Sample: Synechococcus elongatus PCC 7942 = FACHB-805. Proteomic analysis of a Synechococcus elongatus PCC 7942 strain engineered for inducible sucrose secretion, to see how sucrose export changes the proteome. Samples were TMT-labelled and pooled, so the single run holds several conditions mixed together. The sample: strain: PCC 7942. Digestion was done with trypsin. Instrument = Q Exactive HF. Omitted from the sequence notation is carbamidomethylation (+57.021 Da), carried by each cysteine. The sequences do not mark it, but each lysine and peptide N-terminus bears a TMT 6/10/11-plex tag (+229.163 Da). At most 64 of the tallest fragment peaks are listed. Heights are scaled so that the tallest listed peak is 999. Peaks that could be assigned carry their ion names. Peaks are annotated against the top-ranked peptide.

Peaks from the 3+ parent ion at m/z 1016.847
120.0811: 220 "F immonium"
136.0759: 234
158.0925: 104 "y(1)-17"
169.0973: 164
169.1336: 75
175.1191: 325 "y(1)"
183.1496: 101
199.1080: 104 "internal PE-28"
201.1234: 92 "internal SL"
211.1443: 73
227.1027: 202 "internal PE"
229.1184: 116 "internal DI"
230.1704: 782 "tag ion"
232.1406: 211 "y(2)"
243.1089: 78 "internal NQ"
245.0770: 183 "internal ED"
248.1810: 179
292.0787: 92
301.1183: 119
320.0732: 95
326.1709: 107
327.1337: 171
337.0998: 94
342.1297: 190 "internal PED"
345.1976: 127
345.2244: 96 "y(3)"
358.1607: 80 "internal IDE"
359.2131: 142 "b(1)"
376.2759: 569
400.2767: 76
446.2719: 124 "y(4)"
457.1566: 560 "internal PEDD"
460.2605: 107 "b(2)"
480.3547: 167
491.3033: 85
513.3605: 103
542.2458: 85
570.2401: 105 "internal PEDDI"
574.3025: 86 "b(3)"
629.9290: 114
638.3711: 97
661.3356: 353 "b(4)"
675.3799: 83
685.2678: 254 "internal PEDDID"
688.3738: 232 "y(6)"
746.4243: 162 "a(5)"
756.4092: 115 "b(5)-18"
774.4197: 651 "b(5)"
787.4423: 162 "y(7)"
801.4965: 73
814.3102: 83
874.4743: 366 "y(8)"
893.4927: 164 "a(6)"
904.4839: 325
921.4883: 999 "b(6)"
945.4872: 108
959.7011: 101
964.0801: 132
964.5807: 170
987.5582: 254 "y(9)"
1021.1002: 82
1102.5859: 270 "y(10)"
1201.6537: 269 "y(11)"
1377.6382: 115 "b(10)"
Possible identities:
1. ETNSLFPEDDIDEIVDLSVNQTLGR (0.99)
Mods: only the fixed ones
Matched intensity: 67%
Cleavages seen: 17 of 24
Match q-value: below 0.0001
Measured neutral mass: 3047.519 Da
Order taken from the database: P7-D10, I11-I14, N20-Q21